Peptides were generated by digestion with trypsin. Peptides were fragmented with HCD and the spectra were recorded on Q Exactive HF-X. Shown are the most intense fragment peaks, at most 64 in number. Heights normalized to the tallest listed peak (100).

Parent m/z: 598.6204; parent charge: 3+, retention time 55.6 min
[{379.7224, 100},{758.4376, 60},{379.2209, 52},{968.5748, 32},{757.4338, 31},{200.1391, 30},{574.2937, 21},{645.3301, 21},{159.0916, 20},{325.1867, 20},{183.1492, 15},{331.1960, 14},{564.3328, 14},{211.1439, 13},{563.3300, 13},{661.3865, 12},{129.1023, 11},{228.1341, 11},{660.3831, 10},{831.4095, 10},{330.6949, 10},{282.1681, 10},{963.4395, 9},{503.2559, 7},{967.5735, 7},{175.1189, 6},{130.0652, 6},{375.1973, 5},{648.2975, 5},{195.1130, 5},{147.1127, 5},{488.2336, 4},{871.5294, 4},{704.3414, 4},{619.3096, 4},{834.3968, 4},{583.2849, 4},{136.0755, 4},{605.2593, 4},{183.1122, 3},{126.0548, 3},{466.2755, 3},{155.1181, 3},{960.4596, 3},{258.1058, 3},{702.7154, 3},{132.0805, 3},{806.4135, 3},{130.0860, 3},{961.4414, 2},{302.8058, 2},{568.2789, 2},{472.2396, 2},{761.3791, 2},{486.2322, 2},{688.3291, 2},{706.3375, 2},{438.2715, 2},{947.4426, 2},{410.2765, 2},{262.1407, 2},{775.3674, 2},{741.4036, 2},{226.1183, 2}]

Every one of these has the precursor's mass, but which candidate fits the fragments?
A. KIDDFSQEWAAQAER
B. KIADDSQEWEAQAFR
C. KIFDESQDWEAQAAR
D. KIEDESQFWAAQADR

A (KIDDFSQEWAAQAER). Looking at matched b and y ions, we get 12 for A, 1 for B, 4 for C and 1 for D.

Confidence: very high, 99%
Assignments:
| m/z | ion |
|---|---|
| 159.0916 | imm(W) |
| 175.1189 | y1 |
| 375.1973 | y3 |
| 472.2396 | b4 |
| 486.2322 | y4-NH3 |
| 503.2559 | y4 |
| 574.2937 | y5 |
| 619.3096 | b5 |
| 645.3301 | y6 |
| 688.3291 | b6-H2O |
| 706.3375 | b6 |
| 831.4095 | y7 |
| 834.3968 | b7 |
| 960.4596 | y8 |
| 963.4395 | b8 |
Likely also present: NLPLPPPPPPR/2 at m/z 597.85, with b2 228.1341, b3 325.1867, b4 438.2715, y4 466.2755, y5 563.3300, y6 660.3831, y7 757.4338, y9 967.5735